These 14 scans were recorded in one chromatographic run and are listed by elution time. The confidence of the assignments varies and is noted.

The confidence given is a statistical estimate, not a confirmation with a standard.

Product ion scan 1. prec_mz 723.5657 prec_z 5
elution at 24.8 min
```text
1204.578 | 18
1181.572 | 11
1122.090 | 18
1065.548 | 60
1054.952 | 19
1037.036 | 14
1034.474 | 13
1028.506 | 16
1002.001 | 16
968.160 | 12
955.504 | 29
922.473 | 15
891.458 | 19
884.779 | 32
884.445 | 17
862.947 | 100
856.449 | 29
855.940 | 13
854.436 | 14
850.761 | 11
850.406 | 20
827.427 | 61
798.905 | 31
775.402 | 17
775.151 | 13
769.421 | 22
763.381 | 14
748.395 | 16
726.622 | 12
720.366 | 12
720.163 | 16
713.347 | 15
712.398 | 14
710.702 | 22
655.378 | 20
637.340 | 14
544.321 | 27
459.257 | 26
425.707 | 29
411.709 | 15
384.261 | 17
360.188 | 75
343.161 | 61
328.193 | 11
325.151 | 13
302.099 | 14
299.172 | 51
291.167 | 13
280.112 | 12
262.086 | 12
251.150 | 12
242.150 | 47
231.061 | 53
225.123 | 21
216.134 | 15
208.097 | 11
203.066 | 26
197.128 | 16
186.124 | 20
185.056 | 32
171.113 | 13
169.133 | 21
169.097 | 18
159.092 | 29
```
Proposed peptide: DDASKPVHLTC[Carbamidomethyl]FIGYK[Carbamidomethyl]AGMTHIVREADRPGSK
Reliability: very low
Other possibilities: DDASKPVHLTC[Carbamidomethyl]FIGYKAGMTH[Carbamidomethyl]IVREADRPGSK (very low)
Too few site-determining ions to place the modification firmly.
Annotation for the leading candidate: y16++ 862.947, y15++ 827.427, y19++ 1065.548, b2+ 231.061, y23+++ isotope 884.779, b8++ 425.707, y17++ 955.504, y5+ 544.321, a2+ 203.066, y19+++ 710.702, PV-CO internal 169.133, b8+ 850.406, y20++ 1122.090, y23+++ 884.445, y20+++ 748.395, precursor-NH3^5 720.163, PV internal 197.128, b7+ 713.347, y2-H2O+ 216.134, y17+++ 637.340, y16-NH3++ 854.436, b3+ 302.099, y18++ 1037.036, y3+ 291.167, IG internal 171.113, TC[Carbamidomethyl] internal 262.086, HL internal 251.150, precursor-NH3^5 isotope 720.366, y22+++ 850.761

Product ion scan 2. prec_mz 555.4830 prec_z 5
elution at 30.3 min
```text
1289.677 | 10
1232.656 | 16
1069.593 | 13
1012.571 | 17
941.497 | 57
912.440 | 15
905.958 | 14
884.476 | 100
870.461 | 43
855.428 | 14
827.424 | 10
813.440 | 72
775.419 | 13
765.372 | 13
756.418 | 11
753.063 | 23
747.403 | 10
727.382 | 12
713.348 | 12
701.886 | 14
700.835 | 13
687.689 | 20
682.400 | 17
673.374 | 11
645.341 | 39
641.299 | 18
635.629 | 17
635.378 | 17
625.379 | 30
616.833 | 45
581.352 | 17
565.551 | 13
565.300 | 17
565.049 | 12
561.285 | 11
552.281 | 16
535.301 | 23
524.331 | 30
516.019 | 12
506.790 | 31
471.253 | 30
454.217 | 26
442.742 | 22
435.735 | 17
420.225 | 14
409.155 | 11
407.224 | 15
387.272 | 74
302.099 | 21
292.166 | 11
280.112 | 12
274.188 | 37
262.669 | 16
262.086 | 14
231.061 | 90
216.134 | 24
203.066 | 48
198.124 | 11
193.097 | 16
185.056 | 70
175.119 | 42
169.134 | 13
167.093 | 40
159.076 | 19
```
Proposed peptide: DDASKPVHLTC[Carbamidomethyl]FIGYK[Carbamidomethyl]AGMTHIVR
Reliability: low
Other possibilities: DDASKPVHLTC[Carbamidomethyl]FIGYKAGMTH[Carbamidomethyl]IVR (very low)
Too few site-determining ions to place the modification firmly.
Annotation for the leading candidate: y8+ 884.476, b2+ 231.061, y3+ 387.272, y7+ 813.440, a2+ 203.066, y10++ 616.833, y1+ 175.119, y11++ 645.341, y2+ 274.188, y5+ 625.379, y4+ 524.331, SK internal 216.134, y9++ 535.301, y19+++ 753.063, y8++ 442.742, b3+ 302.099, y17+++ 687.689, AS internal 159.076, y10+ 1232.656, y4++ 262.669, y7++ 407.224, TC[Carbamidomethyl] internal 262.086, y15++ 905.958, y14++ 855.428, y12++ 701.886, YK[Carbamidomethyl]A internal 420.225, y13++ 775.419, y9+ 1069.593, b7+ 713.348, TC[Carbamidomethyl]F internal 409.155, y6+ 756.418, SK-H2O internal 198.124, y11+ 1289.677

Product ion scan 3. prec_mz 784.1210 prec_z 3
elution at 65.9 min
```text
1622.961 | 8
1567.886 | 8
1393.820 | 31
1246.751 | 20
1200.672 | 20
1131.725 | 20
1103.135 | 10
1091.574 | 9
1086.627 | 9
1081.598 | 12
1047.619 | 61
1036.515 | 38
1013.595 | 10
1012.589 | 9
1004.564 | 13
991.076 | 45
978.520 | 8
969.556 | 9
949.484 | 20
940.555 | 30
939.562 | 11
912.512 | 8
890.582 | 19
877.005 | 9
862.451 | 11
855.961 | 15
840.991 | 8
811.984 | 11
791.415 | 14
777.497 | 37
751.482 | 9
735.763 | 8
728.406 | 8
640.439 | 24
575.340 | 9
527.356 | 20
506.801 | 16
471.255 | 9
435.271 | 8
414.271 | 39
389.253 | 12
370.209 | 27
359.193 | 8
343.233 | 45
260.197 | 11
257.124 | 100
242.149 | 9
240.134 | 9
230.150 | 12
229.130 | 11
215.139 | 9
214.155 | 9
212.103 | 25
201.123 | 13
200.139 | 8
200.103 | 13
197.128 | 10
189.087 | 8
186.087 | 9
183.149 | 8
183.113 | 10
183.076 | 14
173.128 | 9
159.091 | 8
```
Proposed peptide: [Carbamidomethyl]-AQLTGSITKFDGALIHLIAPVK
Reliability: low
Other possibilities: none found
Annotation: b2+ 257.124, y20++ 1047.619, y19++ 991.076, y3+ 343.233, y4+ 414.271, y7+ 777.497, y13+ 1393.820, y18++ 940.555, b3+ 370.209, y6+ 640.439, y12+ 1246.751, y5+ 527.356, y11+ 1131.725, y8+ 890.582, b16++ 855.961, b19++ 1004.564, SI internal 201.123, TK internal 230.150, y7++ 389.253, a2+ 229.130, y15++ 811.984, y21-NH3++ 1103.135, SI-H2O internal 183.113, PV internal 197.128, SI-CO internal 173.128, QL internal 242.149, QL-CO internal 214.155, b4+ 471.255, LT internal 215.139, ALIH internal 435.271, y15+ 1622.961, LTGS internal 359.193, b17++ 912.512

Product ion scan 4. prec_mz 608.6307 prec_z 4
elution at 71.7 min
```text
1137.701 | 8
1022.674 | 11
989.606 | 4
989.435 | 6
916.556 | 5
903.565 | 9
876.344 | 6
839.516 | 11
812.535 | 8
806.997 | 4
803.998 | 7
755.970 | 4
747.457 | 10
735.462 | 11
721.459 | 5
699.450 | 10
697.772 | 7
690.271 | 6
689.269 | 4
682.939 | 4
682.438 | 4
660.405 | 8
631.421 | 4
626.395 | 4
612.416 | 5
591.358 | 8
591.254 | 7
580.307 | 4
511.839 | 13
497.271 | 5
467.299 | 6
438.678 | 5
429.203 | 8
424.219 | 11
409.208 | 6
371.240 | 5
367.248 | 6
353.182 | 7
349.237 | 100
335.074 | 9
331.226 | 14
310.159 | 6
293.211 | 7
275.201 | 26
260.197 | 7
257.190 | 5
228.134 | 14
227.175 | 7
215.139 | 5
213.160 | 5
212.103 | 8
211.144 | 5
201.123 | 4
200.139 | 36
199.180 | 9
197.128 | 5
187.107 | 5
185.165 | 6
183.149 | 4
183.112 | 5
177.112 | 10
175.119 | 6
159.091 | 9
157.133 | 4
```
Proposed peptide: [Carbamidomethyl]-AVLLTAKAIGLDLELRPINLLK
Reliability: very low
Other possibilities: none found
Annotation: y6++ 349.237, a2+ 200.139, b2+ 228.134, y15++ 839.516, y20+++ 735.462, y13++ 747.457, y16++ 903.565, LL-CO internal 199.180, b13-NH3++ 660.405, LL internal 227.175, y19+++ 697.772, y2+ 260.197, y14++ 803.998, VL-CO internal 185.165, LRP internal 367.248, PI internal 211.144, VL internal 213.160, b17++ 916.556, LT-H2O internal 197.128, LT internal 215.139, y18++ 989.606, PI-CO internal 183.149

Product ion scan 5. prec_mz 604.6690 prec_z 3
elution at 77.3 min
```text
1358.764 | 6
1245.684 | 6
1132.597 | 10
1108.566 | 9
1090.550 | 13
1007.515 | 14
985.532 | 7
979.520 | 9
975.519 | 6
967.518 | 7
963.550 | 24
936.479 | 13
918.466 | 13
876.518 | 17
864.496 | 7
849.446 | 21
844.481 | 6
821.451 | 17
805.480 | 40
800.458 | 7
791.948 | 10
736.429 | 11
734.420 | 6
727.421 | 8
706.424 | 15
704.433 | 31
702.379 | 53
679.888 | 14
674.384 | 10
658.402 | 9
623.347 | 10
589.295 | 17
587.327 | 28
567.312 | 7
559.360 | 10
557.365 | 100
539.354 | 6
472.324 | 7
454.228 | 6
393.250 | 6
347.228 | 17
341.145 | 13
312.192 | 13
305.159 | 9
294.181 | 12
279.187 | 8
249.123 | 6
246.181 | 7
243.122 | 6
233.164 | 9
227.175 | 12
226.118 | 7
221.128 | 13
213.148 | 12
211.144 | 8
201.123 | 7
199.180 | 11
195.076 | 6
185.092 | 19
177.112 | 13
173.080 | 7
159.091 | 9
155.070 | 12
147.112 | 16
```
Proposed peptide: no confident match

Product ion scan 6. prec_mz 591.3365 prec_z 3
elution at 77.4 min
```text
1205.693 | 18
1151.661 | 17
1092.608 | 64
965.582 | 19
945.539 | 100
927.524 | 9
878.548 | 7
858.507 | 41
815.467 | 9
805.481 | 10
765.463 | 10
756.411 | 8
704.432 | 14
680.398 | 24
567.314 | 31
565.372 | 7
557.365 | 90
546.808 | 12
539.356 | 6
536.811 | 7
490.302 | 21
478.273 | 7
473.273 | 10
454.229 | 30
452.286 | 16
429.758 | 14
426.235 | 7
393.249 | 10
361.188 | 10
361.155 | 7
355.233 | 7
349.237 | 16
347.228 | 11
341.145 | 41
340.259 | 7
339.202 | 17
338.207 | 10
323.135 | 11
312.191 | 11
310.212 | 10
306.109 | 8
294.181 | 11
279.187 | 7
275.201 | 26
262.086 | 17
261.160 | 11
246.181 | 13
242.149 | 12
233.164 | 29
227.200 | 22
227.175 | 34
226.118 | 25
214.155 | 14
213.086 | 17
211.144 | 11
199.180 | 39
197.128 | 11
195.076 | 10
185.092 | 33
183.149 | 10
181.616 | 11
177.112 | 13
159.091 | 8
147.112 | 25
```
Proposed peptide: DPQILLFS[Dehydrated]ATFPLTVK
Reliability: low
Other possibilities: DPQILLFSAT[Dehydrated]FPLTVK (very low)
Too few site-determining ions to place the modification firmly.
Annotation for the leading candidate: y9+ 945.539, y5+ 557.365, y10+ 1092.608, b3+ 341.145, y8-H2O+ 858.507, IL-CO internal 199.180, IL internal 227.175, a2+ 185.092, b5+ 567.314, b4+ 454.229, LF-CO internal 233.164, y1+ 147.112, PQ internal 226.118, b6+ 680.398, y11+ 1205.693, b2+ 213.086, PQI internal 339.202, PQIL internal 452.286, y6+ 704.432, QI-CO internal 214.155, y8-H2O++ 429.758, y2+ 246.181, y10++ 546.808, QI internal 242.149, LF internal 261.160, y3+ 347.228, b3-H2O+ 323.135, PLT-H2O internal 294.181, PLT internal 312.191, PL internal 211.144, PL-CO internal 183.149, b2-H2O+ 195.076, y7+ 805.481, y9++ 473.273, y9-H2O+ 927.524, PQILL internal 565.372, QIL internal 355.233, y5++ 279.187, a4+ 426.235, ILL internal 340.259, y5-H2O+ 539.356

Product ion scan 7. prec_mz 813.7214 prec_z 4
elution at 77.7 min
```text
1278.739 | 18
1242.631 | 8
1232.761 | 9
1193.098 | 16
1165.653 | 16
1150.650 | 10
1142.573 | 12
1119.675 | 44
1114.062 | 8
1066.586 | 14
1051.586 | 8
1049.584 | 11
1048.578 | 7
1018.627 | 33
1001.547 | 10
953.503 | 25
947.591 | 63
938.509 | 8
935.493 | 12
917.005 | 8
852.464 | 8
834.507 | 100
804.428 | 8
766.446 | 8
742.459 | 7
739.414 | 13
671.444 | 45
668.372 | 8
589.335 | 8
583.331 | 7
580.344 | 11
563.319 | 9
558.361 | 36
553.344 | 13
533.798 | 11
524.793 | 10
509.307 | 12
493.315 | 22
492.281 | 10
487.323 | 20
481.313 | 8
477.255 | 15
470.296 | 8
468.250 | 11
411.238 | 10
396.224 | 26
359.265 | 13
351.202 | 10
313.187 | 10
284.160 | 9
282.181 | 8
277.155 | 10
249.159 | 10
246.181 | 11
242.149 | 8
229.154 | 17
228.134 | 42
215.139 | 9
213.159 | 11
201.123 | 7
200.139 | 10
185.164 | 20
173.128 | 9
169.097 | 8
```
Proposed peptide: [Carbamidomethyl]-LGPALATGNTIVLKPAEQTSLTALYIAQLVK
Reliability: moderate
Other possibilities: none found
Annotation: y7+ 834.507, y8+ 947.591, y6+ 671.444, y10+ 1119.675, b2+ 228.134, y5+ 558.361, y9+ 1018.627, b4+ 396.224, b10+ 953.503, IV-CO internal 185.164, y4+ 487.323, b13+ 1278.739, y2-NH3+ 229.154, b12+ 1165.653, b11+ 1066.586, y3+ 359.265, b10-H2O+ 935.493, b5+ 509.307, b6+ 580.344, IV internal 213.159, y2+ 246.181, a2+ 200.139, IAQ internal 313.187, LY internal 277.155, b20-H2O++ 1001.547, LY-CO internal 249.159, SL-CO internal 173.128, y11+ 1232.761, TI internal 215.139, PAL internal 282.181, y4-NH3+ 470.296, a5+ 481.313, y14-NH3++ 766.446, PA internal 169.097, QL internal 242.149, b11-H2O+ 1048.578, SL internal 201.123

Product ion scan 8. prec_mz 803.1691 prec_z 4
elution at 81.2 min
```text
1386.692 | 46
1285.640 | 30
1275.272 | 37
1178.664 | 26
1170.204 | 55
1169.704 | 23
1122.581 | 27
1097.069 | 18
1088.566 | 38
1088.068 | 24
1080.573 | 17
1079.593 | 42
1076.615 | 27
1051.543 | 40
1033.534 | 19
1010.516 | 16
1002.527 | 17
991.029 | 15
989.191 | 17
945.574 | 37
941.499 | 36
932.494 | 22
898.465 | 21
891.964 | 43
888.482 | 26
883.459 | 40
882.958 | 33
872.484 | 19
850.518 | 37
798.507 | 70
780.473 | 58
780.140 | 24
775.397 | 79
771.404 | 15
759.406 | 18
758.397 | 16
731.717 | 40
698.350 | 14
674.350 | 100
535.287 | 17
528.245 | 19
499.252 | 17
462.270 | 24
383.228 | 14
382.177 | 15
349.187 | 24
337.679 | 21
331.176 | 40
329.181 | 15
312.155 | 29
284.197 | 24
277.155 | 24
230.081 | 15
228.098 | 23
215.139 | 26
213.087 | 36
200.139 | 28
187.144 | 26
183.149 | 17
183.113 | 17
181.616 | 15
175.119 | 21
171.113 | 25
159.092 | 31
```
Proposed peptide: GSTGTLGNFAKATYAAIAKTYAYLTPDLW[Oxidation]K
Reliability: low
Other possibilities: none found
Annotation: y5+ 674.350, y6+ 775.397, y11+ 1386.692, y8+ 1051.543, y2-H2O+ 331.176, y19++ 1088.566, imm. W 159.092, y10+ 1285.640, y9+ 1122.581, y7+ 888.482, y3+ 462.270, y2+ 349.187, b3-H2O+ 228.098, y24+++ 898.465, y5++ 337.679, PDLW[Oxidation] internal 528.245, y8-H2O+ 1033.534, b6-H2O+ 499.252, y17++ 1002.527, GTLG internal 329.181

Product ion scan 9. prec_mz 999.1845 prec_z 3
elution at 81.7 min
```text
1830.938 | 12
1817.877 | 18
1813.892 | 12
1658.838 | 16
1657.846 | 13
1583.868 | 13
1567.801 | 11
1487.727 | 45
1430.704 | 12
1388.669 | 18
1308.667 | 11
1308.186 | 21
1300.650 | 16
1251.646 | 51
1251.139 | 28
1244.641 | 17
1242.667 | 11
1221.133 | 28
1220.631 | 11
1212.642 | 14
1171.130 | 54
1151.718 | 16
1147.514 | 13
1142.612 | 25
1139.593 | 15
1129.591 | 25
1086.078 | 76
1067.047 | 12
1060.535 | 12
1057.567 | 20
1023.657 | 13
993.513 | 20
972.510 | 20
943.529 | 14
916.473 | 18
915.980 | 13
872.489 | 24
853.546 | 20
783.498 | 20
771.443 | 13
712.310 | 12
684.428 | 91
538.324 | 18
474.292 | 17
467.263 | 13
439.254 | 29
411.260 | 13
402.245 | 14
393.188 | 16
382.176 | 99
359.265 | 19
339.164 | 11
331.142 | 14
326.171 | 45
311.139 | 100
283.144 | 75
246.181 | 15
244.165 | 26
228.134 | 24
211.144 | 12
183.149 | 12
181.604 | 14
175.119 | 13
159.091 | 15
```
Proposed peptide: YFALC[Carbamidomethyl]GIGGILSC[Carbamidomethyl]GTTH[Carbamidomethyl]TFVVPLDLVK
Reliability: moderate
Other possibilities: none found
Annotation: b2+ 311.139, b3+ 382.176, y6+ 684.428, y20++ 1086.078, a2+ 283.144, y22++ 1171.130, y23++ isotope 1251.646, PLD internal 326.171, PLDL internal 439.254, y23++ 1251.139, y21++ 1142.612, GIG internal 228.134, y17++ 972.510, precursor-NH3+++ 993.513, y19++ 1057.567, y7+ 783.498, y3+ 359.265, PLDLV internal 538.324, y4+ 474.292, y2+ 246.181, LC[Carbamidomethyl]G internal 331.142, y16++ 915.980, y14+ 1583.868, PL-CO internal 183.149, PL internal 211.144, b6+ 712.310, y16+ 1830.938, y16-NH3+ 1813.892

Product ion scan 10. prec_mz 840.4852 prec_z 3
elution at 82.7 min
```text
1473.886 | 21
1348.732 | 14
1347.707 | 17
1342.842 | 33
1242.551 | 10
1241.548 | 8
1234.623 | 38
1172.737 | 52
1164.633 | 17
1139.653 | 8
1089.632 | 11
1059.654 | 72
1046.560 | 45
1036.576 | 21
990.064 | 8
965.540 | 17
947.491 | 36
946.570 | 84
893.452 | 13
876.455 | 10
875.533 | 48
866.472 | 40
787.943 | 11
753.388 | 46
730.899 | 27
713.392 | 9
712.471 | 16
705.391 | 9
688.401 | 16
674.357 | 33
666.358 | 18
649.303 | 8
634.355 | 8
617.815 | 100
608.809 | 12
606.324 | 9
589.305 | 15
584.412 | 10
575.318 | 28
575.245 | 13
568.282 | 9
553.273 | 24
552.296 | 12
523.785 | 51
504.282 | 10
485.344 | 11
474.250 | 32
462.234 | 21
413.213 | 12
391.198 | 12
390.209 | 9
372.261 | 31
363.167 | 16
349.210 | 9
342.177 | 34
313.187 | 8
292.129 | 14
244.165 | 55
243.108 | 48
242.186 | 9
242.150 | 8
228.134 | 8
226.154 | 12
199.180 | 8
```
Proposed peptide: [Carbamidomethyl]-ANVAKATYAVMGLLIAYQVLKPK
Reliability: low
Other possibilities: none found
Annotation: b12++ 617.815, y8+ 946.570, y9+ 1059.654, y2+ 244.165, y10+ 1172.737, b10++ 523.785, y7+ 875.533, b2+ 243.108, b10+ 1046.560, b12+ 1234.623, b9+ 947.491, b3+ 342.177, b13++ 674.357, y12+ 1342.842, b9++ 474.250, y3+ 372.261, b14++ 730.899, AYQV internal 462.234, y13+ 1473.886, b13+ 1347.707, y6+ 712.471, AYQ internal 363.167, b11++ 589.305, YQ internal 292.129, b4+ 413.213, YQV internal 391.198, y2-H2O+ 226.154, b12-H2O++ 608.809, y4+ 485.344, y20++ 1089.632, YQVL internal 504.282, y5+ 584.412, b8+ 876.455, b7+ 713.392, LK internal 242.186, QV internal 228.134, y18++ 990.064

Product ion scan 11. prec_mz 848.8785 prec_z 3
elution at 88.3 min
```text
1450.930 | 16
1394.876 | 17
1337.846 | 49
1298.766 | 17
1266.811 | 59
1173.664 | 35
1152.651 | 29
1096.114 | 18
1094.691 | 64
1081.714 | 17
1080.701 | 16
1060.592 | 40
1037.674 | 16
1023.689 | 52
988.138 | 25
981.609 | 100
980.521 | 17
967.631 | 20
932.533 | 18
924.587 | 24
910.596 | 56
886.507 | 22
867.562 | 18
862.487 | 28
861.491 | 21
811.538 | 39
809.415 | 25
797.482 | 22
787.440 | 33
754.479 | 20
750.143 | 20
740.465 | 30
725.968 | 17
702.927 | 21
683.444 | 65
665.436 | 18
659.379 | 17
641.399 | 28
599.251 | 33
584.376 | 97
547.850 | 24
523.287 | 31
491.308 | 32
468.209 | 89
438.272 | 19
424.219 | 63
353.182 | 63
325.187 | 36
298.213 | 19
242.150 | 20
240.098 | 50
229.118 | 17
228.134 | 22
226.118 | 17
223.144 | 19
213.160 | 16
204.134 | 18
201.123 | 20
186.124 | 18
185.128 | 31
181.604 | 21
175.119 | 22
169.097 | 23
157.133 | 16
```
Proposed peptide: ALLSK[Carbamidomethyl]GLGLAIIAGSVLVKVPQVLK
Reliability: moderate
Other possibilities: none found
Annotation: b10+ 981.609, y5+ 584.376, y6+ 683.444, b11+ 1094.691, y12+ 1266.811, y9+ 1023.689, y13+ 1337.846, y7+ 811.538, VPQ internal 325.187, b10++ 491.308, b2+ 185.128, b7+ 740.465, y20++ 988.138, b11++ 547.850, QV internal 228.134, b8+ 797.482, b15-H2O++ 702.927, LS internal 201.123, GLA internal 242.150, PQVL internal 438.272, b3+ 298.213, y14++ 725.968, PQ internal 226.118, a2+ 157.133, y21++ 1080.701, y14+ 1450.930, VL internal 213.160

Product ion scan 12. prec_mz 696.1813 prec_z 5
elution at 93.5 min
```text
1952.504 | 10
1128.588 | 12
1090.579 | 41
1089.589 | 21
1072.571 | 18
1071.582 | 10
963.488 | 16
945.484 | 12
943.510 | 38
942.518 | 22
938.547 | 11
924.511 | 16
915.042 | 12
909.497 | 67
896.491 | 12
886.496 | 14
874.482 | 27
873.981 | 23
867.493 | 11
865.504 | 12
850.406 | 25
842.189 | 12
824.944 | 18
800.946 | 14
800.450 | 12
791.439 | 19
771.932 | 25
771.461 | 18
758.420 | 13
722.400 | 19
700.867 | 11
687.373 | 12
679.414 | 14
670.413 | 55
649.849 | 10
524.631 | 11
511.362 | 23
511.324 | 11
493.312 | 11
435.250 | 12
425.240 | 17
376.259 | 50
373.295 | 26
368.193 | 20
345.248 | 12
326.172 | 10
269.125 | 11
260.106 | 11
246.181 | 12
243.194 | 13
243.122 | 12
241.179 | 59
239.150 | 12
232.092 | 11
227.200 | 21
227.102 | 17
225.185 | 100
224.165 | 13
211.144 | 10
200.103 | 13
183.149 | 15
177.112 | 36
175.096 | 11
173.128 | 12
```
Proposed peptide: GDDHTKPVPKLVVGVFGAIAGAASVFGN[Deamidated]TPLDVVK
Reliability: high
Other possibilities: none found
Modifications: deamidation on N28
Calculated mass: 3475.8715 Da
Explained intensity: 34%
Annotation: b18++ 909.497, y6+ 670.413, y10+ 1090.579, y9+ 943.510, b17++ isotope 874.482, b8+ 850.406, b15++ 771.932, b17++ 873.981, b14++ 722.400, y7+ 771.461, y10-H2O+ 1072.571, PLDV internal 425.240, AGA internal 200.103, y3++ 173.128, y2+ 246.181, y3+ 345.248, PLD internal 326.172

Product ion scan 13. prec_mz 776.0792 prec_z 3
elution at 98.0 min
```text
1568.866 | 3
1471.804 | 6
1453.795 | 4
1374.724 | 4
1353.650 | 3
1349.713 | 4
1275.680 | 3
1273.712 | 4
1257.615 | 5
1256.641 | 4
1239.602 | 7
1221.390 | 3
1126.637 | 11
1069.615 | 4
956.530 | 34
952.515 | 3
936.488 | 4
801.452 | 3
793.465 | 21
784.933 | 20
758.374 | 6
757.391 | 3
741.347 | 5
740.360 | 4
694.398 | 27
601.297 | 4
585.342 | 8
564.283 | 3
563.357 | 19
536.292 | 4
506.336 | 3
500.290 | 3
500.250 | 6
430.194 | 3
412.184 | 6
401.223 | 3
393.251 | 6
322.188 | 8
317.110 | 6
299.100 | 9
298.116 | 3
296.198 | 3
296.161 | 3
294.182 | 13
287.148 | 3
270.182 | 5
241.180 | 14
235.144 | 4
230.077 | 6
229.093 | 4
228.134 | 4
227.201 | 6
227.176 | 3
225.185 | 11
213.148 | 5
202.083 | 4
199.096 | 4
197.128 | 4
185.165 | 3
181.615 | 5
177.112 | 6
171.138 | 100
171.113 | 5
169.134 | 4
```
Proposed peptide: N[Deamidated]NSLLNTPPTFGIYVMGLVFK
Reliability: low
Other possibilities: NN[Deamidated]SLLNTPPTFGIYVMGLVFK (low)
Too few site-determining ions to place the modification firmly.
Annotation for the leading candidate: y8+ 956.530, y6+ 694.398, y7+ 793.465, y14++ 784.933, y5+ 563.357, y2+ 294.182, y10+ 1126.637, b3-H2O+ 299.100, b12-H2O+ 1239.602, b3+ 317.110, PPTFG internal 500.250, b4-H2O+ 412.184, b2+ 230.077, y13+ 1471.804, b7+ 758.374, y3+ 393.251, b7-NH3+ 741.347, GI internal 171.113, GLV internal 270.182, b12+ 1257.615, y13-H2O+ 1453.795, a2+ 202.083, y11+ 1273.712, b7-H2O+ 740.360, y9+ 1069.615, LN internal 228.134, y3++ 197.128, b4+ 430.194, VMGL internal 401.223, y4+ 506.336, TPP internal 296.161, y14+ 1568.866, LL internal 227.176

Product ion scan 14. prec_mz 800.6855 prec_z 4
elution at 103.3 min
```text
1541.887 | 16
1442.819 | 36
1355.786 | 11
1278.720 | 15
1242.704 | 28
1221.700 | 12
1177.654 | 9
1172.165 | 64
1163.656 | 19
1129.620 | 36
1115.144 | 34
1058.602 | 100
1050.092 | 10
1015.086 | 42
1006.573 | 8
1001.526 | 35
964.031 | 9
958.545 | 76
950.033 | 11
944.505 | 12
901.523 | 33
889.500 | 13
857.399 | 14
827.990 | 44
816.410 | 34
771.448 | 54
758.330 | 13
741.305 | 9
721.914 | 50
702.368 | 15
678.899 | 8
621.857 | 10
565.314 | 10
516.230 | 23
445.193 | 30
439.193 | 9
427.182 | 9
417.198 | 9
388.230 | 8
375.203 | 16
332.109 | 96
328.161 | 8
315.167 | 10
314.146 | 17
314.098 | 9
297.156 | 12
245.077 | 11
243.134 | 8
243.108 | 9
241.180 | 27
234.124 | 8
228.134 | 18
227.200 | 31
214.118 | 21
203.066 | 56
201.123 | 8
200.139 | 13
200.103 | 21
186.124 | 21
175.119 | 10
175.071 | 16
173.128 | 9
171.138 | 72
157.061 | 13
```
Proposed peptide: SDELAQNVNLSINFLVSLLKK[Carbamidomethyl]NWQNVR
Reliability: low
Other possibilities: SDELAQNVNLSINFLVSLLK[Carbamidomethyl]KNWQNVR (very low)
Too few site-determining ions to place the modification firmly.
Annotation for the leading candidate: y17++ 1058.602, b3+ 332.109, y15++ 958.545, y19++ 1172.165, b2+ 203.066, y12++ 771.448, y11++ 721.914, y13++ 827.990, y16++ 1015.086, y8+ 1129.620, y11+ 1442.819, y7+ 1001.526, y6+ 816.410, y18++ 1115.144, y14++ 901.523, b4+ 445.193, y9+ 1242.704, b5+ 516.230, NV-CO internal 186.124, NV internal 214.118, AQ internal 200.103, y19-NH3++ 1163.656, NL internal 228.134, AQN internal 314.146, a2+ 175.071, INF internal 375.203, y12+ 1541.887, y21++ 1278.720, y5+ 702.368, b8+ 857.399, b7+ 758.330, NL-CO internal 200.139, NLS-H2O internal 297.156, y20++ 1221.700, y10+ 1355.786, DE internal 245.077, y15-NH3++ 950.033, y8++ 565.314, y9++ 621.857, y17-NH3++ 1050.092, y1+ 175.119, NLS internal 315.167, QN internal 243.108, b7-NH3+ 741.305, b3-H2O+ 314.098, LS-CO internal 173.128, a4+ 417.198, b4-H2O+ 427.182, NVN internal 328.161, y3+ 388.230, LS internal 201.123, y16-NH3++ 1006.573, EL internal 243.134

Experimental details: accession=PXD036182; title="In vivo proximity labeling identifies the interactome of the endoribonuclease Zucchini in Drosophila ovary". Sample species: Drosophila melanogaster. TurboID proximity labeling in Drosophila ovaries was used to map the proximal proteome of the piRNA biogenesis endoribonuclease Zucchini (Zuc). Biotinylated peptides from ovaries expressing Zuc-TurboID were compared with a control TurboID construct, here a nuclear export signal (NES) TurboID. Sample details: material: ovary; genotype: transgenic Zucchini-TurboID; treatment: bait: Zucchini-TurboID; extract: streptavidin-enriched biotinylated peptides. Enzyme used for proteolysis: trypsin. Fragmentation: HCD; instrument: Orbitrap Eclipse.